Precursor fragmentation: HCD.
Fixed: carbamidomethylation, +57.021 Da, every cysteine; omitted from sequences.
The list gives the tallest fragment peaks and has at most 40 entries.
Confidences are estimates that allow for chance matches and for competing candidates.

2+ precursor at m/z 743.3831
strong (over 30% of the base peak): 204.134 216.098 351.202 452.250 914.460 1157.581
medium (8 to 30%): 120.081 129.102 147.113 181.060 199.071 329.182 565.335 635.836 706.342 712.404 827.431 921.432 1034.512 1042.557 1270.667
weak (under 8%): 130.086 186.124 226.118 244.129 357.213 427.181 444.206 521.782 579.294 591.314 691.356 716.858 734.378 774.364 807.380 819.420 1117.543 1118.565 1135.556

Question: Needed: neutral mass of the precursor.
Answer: M = (m/z − 1.00728) × 2 = 1484.752 Da.

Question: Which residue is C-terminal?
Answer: Residue: lysine (K).

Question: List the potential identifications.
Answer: SQIDKSDFITFGK
Match probability: 99%
Could also be: -

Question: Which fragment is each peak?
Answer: 120.081 -> imm(F) | 129.102 -> y1-H2O | 130.086 -> y1-NH3 | 147.113 -> y1 | 186.124 -> y2-H2O | 199.071 -> b2-NH3 | 204.134 -> y2 | 216.098 -> b2 | 244.129 -> int(DK) | 329.182 -> b3 | 351.202 -> y3 | 357.213 -> int(IDK) | 427.181 -> b4-NH3 | 444.206 -> b4 | 452.250 -> y4 | 521.782 -> y9++ | 565.335 -> y5 | 579.294 -> y10++ | 635.836 -> y11++ | 691.356 -> y12-NH3++ | 712.404 -> y6 | 734.378 -> prec-H2O++ | 774.364 -> b7 | 827.431 -> y7 | 914.460 -> y8 | 921.432 -> b8 | 1034.512 -> b9 | 1042.557 -> y9 | 1117.543 -> b10-H2O | 1135.556 -> b10 | 1157.581 -> y10 | 1270.667 -> y11

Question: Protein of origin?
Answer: Protocadherin alpha-C1 (PCDHAC1, Q9H158), residues 919 to 931 (shared; other genes: 14).